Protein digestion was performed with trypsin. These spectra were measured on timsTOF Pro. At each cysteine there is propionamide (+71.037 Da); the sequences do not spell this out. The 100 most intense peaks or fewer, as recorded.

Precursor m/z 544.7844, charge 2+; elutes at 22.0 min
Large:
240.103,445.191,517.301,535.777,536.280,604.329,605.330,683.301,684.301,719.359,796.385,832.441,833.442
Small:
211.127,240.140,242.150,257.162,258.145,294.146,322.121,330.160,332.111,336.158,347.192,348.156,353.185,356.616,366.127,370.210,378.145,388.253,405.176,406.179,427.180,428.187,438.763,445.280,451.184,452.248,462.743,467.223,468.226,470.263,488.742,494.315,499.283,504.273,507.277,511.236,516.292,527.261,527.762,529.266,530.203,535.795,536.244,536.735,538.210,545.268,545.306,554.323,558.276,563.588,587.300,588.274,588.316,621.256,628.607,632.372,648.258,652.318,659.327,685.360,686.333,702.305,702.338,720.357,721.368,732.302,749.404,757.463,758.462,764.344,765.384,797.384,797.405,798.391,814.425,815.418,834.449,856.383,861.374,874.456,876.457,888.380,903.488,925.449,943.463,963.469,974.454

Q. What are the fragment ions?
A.
y3 +LQK	388.25
y4 +E	517.30
y5 +S	604.33
y6 +D	719.36
y7 +L	832.44
b3 +QQL	370.21
y2-18	257.16
y2-17	258.15
y4-18	499.28
y5-17	587.30
y6-17	702.34
y7-18	814.43
y7-17	815.42
y8-17	943.46
b2-17	240.10
b3-17	353.19
b4-18	467.22
b6-18	683.30
b7-18	796.39
precursor-18^2	535.78
internal QL	242.15
internal DSE	332.11
internal LDSE	445.19
b4-18 M+1	468.23
precursor-18^2 M+1	536.28
y5 M+1	605.33
b6-18 M+1	684.30
y6 M+1	720.36
b7-18 M+1	797.38
y7 M+1	833.44
y7 M+2	834.45

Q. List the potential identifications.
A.
* QQLDSELQK	confident, 99%

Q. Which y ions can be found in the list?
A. y3, y4, y5, y6 and y7.

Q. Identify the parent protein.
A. Voltage-dependent R-type calcium channel subunit alpha-1E (CACNA1E, Q15878), residues 1829 to 1837.

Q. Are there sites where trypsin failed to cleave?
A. No missed sites.